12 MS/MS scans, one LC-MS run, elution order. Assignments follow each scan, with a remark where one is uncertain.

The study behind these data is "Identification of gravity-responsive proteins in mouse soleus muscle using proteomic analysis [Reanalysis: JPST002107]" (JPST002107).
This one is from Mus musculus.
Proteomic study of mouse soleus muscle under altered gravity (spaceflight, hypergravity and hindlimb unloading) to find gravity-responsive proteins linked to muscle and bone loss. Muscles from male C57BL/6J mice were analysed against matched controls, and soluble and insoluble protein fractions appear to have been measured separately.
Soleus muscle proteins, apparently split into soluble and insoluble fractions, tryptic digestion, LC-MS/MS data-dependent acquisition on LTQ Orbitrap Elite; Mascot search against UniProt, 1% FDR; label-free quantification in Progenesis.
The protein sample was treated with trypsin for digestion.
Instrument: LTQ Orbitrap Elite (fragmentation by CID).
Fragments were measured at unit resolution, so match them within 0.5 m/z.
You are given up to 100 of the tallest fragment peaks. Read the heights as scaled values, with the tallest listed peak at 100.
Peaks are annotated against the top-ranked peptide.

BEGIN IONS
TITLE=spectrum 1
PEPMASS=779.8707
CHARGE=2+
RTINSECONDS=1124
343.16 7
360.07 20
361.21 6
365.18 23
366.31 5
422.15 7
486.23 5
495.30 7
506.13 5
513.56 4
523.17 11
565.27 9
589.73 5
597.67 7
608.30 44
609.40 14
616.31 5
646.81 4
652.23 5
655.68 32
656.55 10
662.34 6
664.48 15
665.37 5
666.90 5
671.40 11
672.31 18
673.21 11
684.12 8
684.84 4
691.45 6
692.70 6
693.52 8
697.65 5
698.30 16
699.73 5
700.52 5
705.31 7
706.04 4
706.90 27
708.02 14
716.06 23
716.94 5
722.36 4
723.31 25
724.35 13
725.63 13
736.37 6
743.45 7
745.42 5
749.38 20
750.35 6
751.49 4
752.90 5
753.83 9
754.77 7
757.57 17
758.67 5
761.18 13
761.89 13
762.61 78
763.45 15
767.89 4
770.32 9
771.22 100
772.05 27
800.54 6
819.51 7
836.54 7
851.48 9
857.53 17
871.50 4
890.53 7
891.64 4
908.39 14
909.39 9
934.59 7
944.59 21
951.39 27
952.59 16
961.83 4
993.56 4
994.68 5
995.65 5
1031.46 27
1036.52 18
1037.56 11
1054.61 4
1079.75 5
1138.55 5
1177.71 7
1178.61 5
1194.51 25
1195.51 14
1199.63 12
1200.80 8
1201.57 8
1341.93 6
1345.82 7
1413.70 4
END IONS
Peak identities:
| m/z | ion |
|---|---|
| 365.18 | y3+ +FAK |
| 608.30 | y6+ +GAD |
| 723.31 | y7+ +D |
| 851.48 | y8+ +K |
| 1036.52 | y9+ +K[+57.0215] |
| 1199.63 | y10+ +Y |
| 664.48 | y11++ +Q |
| 360.07 | b3+ +C[+57.0215]AQ |
| 523.17 | b4+ +Y |
| 951.39 | b7+ +K[+57.0215]KD |
| 1194.51 | b10+ +GAD |
| 671.40 | b11++ +F |
| 706.90 | b12++ +A |
| 705.31 | y7-H2O+ |
| 343.16 | b3-NH3+ |
| 506.13 | b4-NH3+ |
| 771.22 | p-H2O++ |
| 361.21 | b3+ isotope |
| 366.31 | y3+ isotope |
| 609.40 | y6+ isotope |
| 724.35 | y7+ isotope |
| 952.59 | b7+ isotope |
| 1037.56 | y9+ isotope |
| 1195.51 | b10+ isotope |
| 1200.80 | y10+ isotope |
Proposed sequence: C[+57.0215]AQYK[+57.0215]KDGADFAK
Reliability: 45%
Also possible: C[+57.0215]AQYKK[+57.0215]DGADFAK, probability 30%
The peaks do not settle the modification site.

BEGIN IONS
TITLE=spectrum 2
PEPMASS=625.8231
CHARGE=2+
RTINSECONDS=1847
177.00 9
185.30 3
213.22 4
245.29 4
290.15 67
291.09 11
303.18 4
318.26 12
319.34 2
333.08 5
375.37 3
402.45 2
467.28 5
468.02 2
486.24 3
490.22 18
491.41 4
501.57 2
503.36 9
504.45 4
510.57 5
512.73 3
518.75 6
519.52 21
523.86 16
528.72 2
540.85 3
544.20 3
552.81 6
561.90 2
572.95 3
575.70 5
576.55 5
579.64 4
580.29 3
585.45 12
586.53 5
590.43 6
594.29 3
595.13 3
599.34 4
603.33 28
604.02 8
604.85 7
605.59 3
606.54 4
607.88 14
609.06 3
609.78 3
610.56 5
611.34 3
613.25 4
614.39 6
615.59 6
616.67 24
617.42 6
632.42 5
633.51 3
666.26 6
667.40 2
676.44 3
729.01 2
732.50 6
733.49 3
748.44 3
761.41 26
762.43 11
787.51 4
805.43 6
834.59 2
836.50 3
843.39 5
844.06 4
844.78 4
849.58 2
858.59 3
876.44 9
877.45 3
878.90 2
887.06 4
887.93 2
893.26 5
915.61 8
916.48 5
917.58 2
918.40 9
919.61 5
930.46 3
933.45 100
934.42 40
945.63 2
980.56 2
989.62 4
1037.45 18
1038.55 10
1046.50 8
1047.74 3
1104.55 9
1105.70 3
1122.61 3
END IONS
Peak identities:
| m/z | ion |
|---|---|
| 303.18 | y2+ +RK |
| 503.36 | y4+ +TV |
| 632.42 | y5+ +E |
| 761.41 | y6+ +E |
| 876.44 | y7+ +D |
| 933.45 | y8+ +G |
| 1046.50 | y9+ +L |
| 523.86 | y9++ |
| 318.26 | b2+ +[+57.0215]-FL |
| 490.22 | b4+ +GD |
| 748.44 | b6+ +EE |
| 1104.55 | b9+ +TVR |
| 614.39 | y5-H2O+ |
| 930.46 | b8-H2O+ |
| 177.00 | a1+ |
| 290.15 | a2+ |
| 616.67 | p-H2O++ |
| 491.41 | b4+ isotope |
| 504.45 | y4+ isotope |
| 762.43 | y6+ isotope |
| 877.45 | y7+ isotope |
| 934.42 | y8+ isotope |
| 1105.70 | b9+ isotope |
Proposed sequence: [+57.0215]-FLGDEETVRK
Reliability: 85%

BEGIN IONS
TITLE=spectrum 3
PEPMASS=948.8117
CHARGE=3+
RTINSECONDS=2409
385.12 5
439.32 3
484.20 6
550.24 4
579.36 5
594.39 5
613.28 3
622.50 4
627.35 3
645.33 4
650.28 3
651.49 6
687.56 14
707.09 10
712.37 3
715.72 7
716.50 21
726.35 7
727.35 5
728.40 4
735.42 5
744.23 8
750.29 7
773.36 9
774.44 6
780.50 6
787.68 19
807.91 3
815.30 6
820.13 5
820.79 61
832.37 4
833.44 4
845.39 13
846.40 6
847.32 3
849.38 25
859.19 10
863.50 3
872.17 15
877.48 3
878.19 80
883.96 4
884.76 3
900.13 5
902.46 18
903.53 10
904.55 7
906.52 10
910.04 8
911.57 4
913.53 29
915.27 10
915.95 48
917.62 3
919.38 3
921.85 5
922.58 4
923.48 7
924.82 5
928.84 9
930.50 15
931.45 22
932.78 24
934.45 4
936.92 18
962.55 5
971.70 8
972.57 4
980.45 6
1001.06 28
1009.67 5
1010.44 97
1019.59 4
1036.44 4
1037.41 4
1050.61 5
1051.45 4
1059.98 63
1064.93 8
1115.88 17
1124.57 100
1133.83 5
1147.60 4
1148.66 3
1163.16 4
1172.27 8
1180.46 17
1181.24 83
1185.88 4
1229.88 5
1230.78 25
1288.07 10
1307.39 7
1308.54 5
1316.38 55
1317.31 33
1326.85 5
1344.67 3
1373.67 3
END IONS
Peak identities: no ion series assigned
Proposed sequence: unknown

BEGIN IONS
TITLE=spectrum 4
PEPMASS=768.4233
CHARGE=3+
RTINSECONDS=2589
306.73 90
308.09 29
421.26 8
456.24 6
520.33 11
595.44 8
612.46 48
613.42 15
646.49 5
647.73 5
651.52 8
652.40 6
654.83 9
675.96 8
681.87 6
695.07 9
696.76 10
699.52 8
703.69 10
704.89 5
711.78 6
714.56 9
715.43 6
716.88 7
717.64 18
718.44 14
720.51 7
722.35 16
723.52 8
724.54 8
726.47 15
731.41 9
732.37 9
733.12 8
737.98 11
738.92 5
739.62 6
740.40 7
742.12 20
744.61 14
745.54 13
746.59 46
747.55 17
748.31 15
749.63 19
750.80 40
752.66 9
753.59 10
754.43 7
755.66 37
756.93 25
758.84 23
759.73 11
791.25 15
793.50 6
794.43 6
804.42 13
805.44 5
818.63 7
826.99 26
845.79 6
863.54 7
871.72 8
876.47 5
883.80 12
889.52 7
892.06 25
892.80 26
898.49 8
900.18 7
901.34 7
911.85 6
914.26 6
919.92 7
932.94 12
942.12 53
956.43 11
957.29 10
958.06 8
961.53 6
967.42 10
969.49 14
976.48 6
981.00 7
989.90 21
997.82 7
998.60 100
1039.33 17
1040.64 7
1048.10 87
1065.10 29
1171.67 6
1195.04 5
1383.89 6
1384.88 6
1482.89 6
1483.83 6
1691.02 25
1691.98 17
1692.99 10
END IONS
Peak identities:
| m/z | ion |
|---|---|
| 612.46 | y5+ |
| 306.73 | y5++ |
| 647.73 | y11++ |
| 755.66 | y13++ +TN[+0.9840] |
| 791.25 | y14++ +A |
| 826.99 | y15++ +A |
| 892.80 | y16++ +M |
| 942.12 | y17++ +V |
| 998.60 | y18++ +I |
| 1048.10 | y19++ +V |
| 308.09 | b3+ +AHV |
| 421.26 | b4+ +I |
| 520.33 | b5+ +V |
| 651.52 | b6+ +M |
| 722.35 | b7+ +A |
| 793.50 | b8+ +A |
| 1065.10 | b20++ |
| 876.47 | b9-H2O+ |
| 613.42 | y5+ isotope |
| 723.52 | b7+ isotope |
Proposed sequence: AHVIVMAATN[+0.9840]RPNSIDPALRR
Reliability: 70%
Also possible: AHVIVMAATNRPN[+0.9840]SIDPALRR, probability 10%; AHVIVMAATNR[+0.9840]PNSIDPALRR, probability 5%
The peaks do not settle the modification site.

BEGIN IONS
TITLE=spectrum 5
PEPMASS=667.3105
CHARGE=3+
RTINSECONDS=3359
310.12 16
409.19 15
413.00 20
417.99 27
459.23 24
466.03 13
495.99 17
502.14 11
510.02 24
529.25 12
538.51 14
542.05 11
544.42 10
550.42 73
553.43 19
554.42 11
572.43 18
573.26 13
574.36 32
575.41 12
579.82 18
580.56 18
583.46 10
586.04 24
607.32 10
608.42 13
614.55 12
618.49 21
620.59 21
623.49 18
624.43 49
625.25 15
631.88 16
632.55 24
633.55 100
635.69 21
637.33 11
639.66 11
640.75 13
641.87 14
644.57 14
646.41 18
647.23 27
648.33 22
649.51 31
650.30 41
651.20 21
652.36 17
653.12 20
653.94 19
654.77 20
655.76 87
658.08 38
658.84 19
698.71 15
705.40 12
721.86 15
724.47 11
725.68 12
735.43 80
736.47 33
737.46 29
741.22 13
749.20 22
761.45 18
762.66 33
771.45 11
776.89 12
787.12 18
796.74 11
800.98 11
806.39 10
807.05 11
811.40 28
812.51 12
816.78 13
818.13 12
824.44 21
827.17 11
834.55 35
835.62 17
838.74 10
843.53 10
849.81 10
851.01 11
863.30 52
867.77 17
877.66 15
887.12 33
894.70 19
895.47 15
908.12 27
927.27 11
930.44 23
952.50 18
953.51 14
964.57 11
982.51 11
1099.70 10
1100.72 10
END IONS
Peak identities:
| m/z | ion |
|---|---|
| 459.23 | y5+ |
| 574.36 | y6+ +D |
| 824.44 | y8+ +SY |
| 982.51 | y10+ +SA |
| 633.55 | y12++ +PW |
| 310.12 | b2+ +[+57.0215]-HD |
| 607.32 | b5+ +PSL |
| 735.43 | b6+ +Q |
| 553.43 | b9++ +PWS |
| 632.55 | b11++ +AS |
| 771.45 | b13++ +YD |
| 575.41 | y6+ isotope |
| 736.47 | b6+ isotope |
Proposed sequence: [+57.0215]-HDPSLQPWSASYDPGSAK
Reliability: 45%
Also possible: H[+57.0215]DPSLQPWSASYDPGSAK, probability 20%; HD[+57.0215]PSLQPWSASYDPGSAK, probability 10%
The peaks do not settle the modification site.

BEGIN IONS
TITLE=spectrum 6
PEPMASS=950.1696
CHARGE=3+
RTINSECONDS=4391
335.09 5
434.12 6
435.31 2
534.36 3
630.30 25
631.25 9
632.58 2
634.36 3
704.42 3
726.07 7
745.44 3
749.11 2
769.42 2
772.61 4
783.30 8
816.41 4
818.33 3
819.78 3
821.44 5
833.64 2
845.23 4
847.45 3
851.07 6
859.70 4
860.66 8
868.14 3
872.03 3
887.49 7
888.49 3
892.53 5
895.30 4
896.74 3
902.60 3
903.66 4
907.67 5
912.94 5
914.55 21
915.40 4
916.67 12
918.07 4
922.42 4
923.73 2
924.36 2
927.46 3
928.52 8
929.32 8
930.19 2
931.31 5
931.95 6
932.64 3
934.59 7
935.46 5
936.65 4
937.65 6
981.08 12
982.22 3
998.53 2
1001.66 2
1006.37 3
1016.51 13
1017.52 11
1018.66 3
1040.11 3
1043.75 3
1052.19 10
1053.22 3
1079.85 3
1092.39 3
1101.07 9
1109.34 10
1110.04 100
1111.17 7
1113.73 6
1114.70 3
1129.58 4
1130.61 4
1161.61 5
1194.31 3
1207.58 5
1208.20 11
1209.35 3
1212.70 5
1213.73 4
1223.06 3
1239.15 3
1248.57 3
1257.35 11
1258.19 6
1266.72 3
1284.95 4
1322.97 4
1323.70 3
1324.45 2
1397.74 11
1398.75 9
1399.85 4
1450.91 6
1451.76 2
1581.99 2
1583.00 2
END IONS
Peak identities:
| m/z | ion |
|---|---|
| 335.09 | y3+ +MGK |
| 630.30 | y6+ +PVV |
| 745.44 | y7+ +D |
| 816.41 | y8+ +A |
| 887.49 | y9+ +A |
| 1016.51 | y10+ +E |
| 1129.58 | y11+ +L |
| 726.07 | y14++ +PSH |
| 868.14 | y17++ +VAN |
| 914.55 | b8+ |
| 1001.66 | b9+ +S |
| 1583.00 | b15+ |
| 860.66 | b16++ +H |
| 1110.04 | b21++ |
| 1208.20 | b23++ +PV |
| 998.53 | y10-H2O+ |
| 1101.07 | b21-H2O++ |
| 631.25 | y6+ isotope |
| 888.49 | y9+ isotope |
| 915.40 | b8+ isotope |
| 1130.61 | y11+ isotope |
Proposed sequence: VTDRN[+0.9840]ITLSLVANPSHLEAADPVVMGK
Reliability: 85%

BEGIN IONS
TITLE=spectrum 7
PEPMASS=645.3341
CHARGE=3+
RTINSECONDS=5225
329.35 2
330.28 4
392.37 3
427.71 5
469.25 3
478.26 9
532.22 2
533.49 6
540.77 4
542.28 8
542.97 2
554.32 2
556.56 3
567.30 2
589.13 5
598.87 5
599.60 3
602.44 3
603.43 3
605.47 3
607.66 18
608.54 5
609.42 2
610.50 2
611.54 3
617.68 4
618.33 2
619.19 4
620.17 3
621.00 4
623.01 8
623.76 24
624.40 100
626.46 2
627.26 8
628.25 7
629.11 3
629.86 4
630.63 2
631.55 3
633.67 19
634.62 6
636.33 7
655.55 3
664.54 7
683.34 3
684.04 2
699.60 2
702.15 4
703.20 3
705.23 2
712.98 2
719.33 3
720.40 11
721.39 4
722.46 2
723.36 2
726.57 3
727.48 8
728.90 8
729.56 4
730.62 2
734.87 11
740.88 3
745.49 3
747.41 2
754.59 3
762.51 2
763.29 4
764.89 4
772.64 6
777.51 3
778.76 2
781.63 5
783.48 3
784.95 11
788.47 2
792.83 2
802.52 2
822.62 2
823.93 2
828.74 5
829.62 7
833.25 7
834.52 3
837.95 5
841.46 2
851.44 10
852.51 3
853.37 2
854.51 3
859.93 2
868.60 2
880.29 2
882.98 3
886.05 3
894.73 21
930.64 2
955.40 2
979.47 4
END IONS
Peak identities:
| m/z | ion |
|---|---|
| 478.26 | y4+ |
| 720.40 | y6+ +LE |
| 851.44 | y7+ +M |
| 979.47 | y8+ +Q |
| 783.48 | b7+ |
| 854.51 | b8+ +A |
| 542.28 | b10++ +TQ |
| 607.66 | b11++ +M |
| 728.90 | b13++ +LE |
| 894.73 | b16++ or y16-H2O++ |
| 721.39 | y6+ isotope |
| 852.51 | y7+ isotope |
Proposed sequence: [+57.0215]-AGKPVIC[+57.0215]ATQMLESMIK
Reliability: 45%
Also possible: AGK[+57.0215]PVIC[+57.0215]ATQMLESMIK, probability 25%
The peaks do not settle the modification site.

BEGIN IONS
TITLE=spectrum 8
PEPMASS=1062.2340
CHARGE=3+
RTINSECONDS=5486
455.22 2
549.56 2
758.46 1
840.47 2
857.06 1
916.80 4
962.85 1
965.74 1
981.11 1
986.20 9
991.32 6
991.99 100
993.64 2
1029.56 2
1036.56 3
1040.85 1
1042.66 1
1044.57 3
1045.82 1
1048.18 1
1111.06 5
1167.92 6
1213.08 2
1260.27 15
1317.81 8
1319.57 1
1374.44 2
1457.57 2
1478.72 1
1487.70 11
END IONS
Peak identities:
| m/z | ion |
|---|---|
| 549.56 | y4+ |
| 1111.06 | y20++ |
| 1167.92 | y21++ +L |
| 1260.27 | y23++ +GK |
| 991.99 | y27+++ |
Proposed sequence: VIPELNGKLTGMAFRVPTPN[+0.9840]VSVVDLTC[+57.0215]R
Reliability: 15%
Also possible: VIPELN[+0.9840]GKLTGMAFRVPTPNVSVVDLTC[+57.0215]R, probability 10%
The peaks do not settle the modification site.

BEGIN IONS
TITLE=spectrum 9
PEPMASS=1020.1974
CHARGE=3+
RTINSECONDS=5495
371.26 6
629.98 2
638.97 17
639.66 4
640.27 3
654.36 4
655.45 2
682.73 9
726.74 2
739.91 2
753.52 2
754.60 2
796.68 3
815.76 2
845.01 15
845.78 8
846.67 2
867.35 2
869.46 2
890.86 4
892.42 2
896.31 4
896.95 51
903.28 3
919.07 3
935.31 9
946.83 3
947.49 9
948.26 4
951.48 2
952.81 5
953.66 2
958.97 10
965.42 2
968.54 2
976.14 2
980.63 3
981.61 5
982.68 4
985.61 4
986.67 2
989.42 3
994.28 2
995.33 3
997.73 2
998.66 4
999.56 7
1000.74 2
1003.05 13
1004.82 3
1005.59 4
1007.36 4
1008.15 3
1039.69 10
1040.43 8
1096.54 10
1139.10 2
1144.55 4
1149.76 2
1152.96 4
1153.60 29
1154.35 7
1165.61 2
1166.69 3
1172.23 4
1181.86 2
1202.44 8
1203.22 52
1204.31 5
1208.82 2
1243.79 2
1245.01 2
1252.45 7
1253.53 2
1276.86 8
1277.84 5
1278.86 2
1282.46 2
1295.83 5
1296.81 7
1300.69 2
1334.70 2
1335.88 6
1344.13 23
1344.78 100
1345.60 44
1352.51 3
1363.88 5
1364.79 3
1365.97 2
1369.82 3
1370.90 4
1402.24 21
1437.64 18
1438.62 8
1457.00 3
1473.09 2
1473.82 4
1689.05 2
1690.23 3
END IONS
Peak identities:
| m/z | ion |
|---|---|
| 638.97 | y11++ |
| 682.73 | y12++ +S |
| 845.01 | y15++ +PDI |
| 1039.69 | y19++ |
| 1096.54 | y20++ +L |
| 1153.60 | y21++ +N |
| 1203.22 | y22++ +V |
| 1344.78 | y25++ +PSV |
| 896.95 | y25+++ |
| 1402.24 | y26++ +D |
| 935.31 | y26+++ |
| 1437.64 | y27++ +A |
| 958.97 | y27+++ |
| 371.26 | b4+ |
| 654.36 | b7+ +PSV |
| 753.52 | b8+ +V |
| 867.35 | b9+ +N |
| 980.63 | b10+ +L |
| 1166.69 | b12+ +GQ[+0.9840] |
| 655.45 | b7+ isotope |
Proposed sequence: LAADPSVVNLGQ[+0.9840]GFPDISPPSYVKEELSK
Reliability: 55%
Also possible: LAADPSVVN[+0.9840]LGQGFPDISPPSYVKEELSK, probability 10%
The peaks do not settle the modification site.

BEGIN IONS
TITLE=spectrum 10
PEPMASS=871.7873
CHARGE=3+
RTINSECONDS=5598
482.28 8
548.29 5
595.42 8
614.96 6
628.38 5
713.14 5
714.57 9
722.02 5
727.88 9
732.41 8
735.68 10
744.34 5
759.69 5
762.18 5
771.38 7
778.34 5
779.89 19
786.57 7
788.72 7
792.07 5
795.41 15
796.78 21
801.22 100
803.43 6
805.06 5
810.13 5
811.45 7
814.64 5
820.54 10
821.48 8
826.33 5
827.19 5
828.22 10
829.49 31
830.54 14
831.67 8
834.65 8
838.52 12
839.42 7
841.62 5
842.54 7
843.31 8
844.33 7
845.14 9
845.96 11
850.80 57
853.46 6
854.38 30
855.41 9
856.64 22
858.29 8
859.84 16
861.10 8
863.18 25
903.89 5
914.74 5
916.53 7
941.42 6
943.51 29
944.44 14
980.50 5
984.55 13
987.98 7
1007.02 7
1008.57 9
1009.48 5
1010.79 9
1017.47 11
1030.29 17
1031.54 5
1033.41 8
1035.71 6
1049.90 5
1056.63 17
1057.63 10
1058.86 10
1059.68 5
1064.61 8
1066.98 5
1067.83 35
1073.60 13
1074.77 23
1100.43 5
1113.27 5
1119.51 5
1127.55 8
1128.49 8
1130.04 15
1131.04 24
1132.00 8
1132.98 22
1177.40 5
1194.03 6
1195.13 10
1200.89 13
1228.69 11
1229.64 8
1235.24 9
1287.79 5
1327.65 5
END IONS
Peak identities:
| m/z | ion |
|---|---|
| 482.28 | y4+ |
| 595.42 | y5+ +I |
| 732.41 | y6+ +H |
| 829.49 | y7+ +P |
| 943.51 | y8+ +N |
| 1056.63 | y9+ +L |
| 1127.55 | y10+ +A |
| 1228.69 | y11+ +T |
| 614.96 | y11++ |
| 1327.65 | y12+ +V |
| 850.80 | y15++ +LM[+15.9949]L |
| 1130.04 | y20++ |
| 826.33 | b7+ |
| 811.45 | y7-H2O+ |
| 1008.57 | b9-H2O+ |
| 830.54 | y7+ isotope |
| 944.44 | y8+ isotope |
| 1057.63 | y9+ isotope |
| 1229.64 | y11+ isotope |
Proposed sequence: INKLMN[-17.0265]ESLM[+15.9949]LVTALNPHIGYDK
Reliability: 40%
Also possible: INKLM[+15.9949]N[-17.0265]ESLMLVTALNPHIGYDK, probability 20%; IN[-17.0265]KLM[+15.9949]NESLMLVTALNPHIGYDK, probability 10%
The peaks do not settle the modification site.

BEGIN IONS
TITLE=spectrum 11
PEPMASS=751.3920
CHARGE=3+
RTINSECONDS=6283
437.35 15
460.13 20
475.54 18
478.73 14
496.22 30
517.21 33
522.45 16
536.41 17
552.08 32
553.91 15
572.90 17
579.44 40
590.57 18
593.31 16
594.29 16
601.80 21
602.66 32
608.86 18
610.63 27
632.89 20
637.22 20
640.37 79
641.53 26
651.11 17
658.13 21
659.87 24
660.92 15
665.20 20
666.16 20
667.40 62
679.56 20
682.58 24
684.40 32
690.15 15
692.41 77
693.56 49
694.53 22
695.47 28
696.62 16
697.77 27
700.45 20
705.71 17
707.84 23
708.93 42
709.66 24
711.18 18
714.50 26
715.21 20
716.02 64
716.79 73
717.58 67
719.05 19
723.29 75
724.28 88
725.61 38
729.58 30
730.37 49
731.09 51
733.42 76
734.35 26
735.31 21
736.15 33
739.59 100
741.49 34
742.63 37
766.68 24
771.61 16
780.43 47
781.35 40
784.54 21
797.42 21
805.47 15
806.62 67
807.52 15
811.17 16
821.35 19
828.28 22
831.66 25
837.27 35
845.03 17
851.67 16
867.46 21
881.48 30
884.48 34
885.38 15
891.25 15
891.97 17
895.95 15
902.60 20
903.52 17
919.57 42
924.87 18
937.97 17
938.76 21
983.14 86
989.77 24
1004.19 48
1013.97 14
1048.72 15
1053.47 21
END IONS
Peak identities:
| m/z | ion |
|---|---|
| 579.44 | y5+ |
| 692.41 | y6+ +I |
| 805.47 | y7+ +I |
| 919.57 | y8+ +N |
| 1048.72 | y9+ +E |
| 684.40 | y12++ +M[+15.9949]AT |
| 806.62 | y14++ +PF |
| 640.37 | b5+ |
| 884.48 | b7+ +PF |
| 552.08 | b9++ +M[+15.9949]A |
| 602.66 | b10++ +T |
| 724.28 | b12++ +EN |
| 780.43 | b13++ +I |
| 837.27 | b14++ +I |
| 937.97 | b16++ +MA |
| 902.60 | b15++ or y8-NH3+ |
| 641.53 | b5+ isotope |
| 885.38 | b7+ isotope |
Proposed sequence: IRQELPFM[+15.9949]ATENIIMAMVK picked at isotope +1
Reliability: 70%
Also possible: IRQ[+0.9840]ELPFM[+15.9949]ATENIIMAMVK, probability 10%
The 1 Da shift has two readings: isotope or deamidation.

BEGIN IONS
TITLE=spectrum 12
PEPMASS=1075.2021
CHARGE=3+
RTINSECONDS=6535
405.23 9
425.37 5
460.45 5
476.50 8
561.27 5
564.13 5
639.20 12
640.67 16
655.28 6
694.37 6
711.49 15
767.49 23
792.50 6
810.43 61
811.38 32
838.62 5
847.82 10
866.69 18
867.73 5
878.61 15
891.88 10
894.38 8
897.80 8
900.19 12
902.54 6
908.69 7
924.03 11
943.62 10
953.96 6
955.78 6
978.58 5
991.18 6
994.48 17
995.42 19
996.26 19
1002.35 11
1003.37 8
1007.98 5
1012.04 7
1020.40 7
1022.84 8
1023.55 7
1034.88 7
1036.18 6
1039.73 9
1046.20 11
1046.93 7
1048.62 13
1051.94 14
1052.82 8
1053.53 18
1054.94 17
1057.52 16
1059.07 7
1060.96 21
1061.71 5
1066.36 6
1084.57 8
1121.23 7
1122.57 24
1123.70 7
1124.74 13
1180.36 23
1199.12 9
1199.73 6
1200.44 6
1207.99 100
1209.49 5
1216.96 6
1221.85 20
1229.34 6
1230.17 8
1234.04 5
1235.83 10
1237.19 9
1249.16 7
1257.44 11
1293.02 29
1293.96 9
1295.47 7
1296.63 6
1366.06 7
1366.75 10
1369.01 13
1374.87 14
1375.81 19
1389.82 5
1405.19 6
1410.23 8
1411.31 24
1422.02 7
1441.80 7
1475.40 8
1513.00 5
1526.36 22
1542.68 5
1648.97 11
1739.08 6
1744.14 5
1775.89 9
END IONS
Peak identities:
| m/z | ion |
|---|---|
| 405.23 | y3+ +MVR |
| 476.50 | y4+ +A |
| 767.49 | y6+ +QY |
| 866.69 | y7+ +V |
| 994.48 | y8+ +Q |
| 1122.57 | y9+ +Q |
| 1221.85 | y10+ +V |
| 1441.80 | y12+ +GY |
| 838.62 | y14++ +FS |
| 995.42 | y17++ +GQE |
| 1207.99 | y21++ |
| 1257.44 | y22++ +V |
| 1293.02 | y23++ +A |
| 711.49 | b6+ |
| 810.43 | b7+ +V |
| 891.88 | b16++ |
| 1002.35 | b18++ +GY |
| 1229.34 | b22++ |
| 1374.87 | b24++ +QY |
| 1410.23 | b25++ +A |
| 694.37 | b6-NH3+ |
| 792.50 | b7-H2O+ |
| 1051.94 | b19++ or y18++ |
| 811.38 | b7+ isotope |
| 867.73 | y7+ isotope |
| 1123.70 | y9+ isotope |
Proposed sequence: [+57.0215]-THTQDAVPLTLGQEFSGYVQQVQYAMVR
Reliability: 50%
Also possible: TH[+57.0215]TQDAVPLTLGQEFSGYVQQVQYAMVR, probability 15%; THTQD[+57.0215]AVPLTLGQEFSGYVQQVQYAMVR, probability 5%
The peaks do not settle the modification site.